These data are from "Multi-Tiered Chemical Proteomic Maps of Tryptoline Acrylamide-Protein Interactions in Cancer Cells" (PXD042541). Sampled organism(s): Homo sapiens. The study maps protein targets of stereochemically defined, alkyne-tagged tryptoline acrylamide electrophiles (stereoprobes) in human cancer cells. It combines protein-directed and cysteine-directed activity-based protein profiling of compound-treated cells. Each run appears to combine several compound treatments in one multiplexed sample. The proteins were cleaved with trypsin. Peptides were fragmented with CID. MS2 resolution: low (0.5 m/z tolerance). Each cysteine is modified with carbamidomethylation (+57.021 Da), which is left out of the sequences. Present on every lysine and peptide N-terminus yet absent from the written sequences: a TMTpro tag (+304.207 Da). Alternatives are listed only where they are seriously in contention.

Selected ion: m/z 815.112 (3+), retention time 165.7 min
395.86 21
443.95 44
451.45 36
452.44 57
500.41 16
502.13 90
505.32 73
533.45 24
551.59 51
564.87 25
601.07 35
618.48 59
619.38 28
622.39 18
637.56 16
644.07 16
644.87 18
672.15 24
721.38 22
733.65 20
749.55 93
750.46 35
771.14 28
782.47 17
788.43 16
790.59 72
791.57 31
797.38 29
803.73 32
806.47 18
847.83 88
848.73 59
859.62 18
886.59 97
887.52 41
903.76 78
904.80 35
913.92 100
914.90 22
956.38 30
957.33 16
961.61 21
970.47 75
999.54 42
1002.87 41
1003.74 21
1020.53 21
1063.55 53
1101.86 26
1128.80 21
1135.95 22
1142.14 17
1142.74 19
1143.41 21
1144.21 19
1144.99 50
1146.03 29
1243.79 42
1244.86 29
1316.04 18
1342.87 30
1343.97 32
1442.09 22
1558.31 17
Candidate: IDSLGLVVVDELHMIGEGSR - confident
Formula: C100[13C]7H180N26[15N]2O34S; From protein: Helicase POLQ-like (HELQ, Q8TDG4); Measured neutral mass: 2442.314 Da
Peak annotations: 443.95 -> y8²⁺, 500.41 -> y9²⁺, 505.32 -> y5, 533.45 -> b2, 564.87 -> y10²⁺, 618.48 -> y6, 619.38 -> y6+i, 622.39 -> y11²⁺, 672.15 -> y12²⁺, 721.38 -> y13²⁺, 733.65 -> b4, 749.55 -> y7, 750.46 -> y7+i, 771.14 -> y14²⁺, 790.59 -> b5, 791.57 -> b5+i, 886.59 -> y8, 887.52 -> y8+i, 903.76 -> b6, 904.80 -> b6+i, 913.92 -> b14²⁺, 956.38 -> y18²⁺, 970.47 -> b15²⁺, 999.54 -> y9, 1002.87 -> b7, 1003.74 -> b7+i, 1063.55 -> b17²⁺, 1101.86 -> b8, 1128.80 -> y10, 1243.79 -> y11, 1244.86 -> y11+i, 1316.04 -> b10, 1342.87 -> y12, 1343.97 -> y12+i, 1442.09 -> y13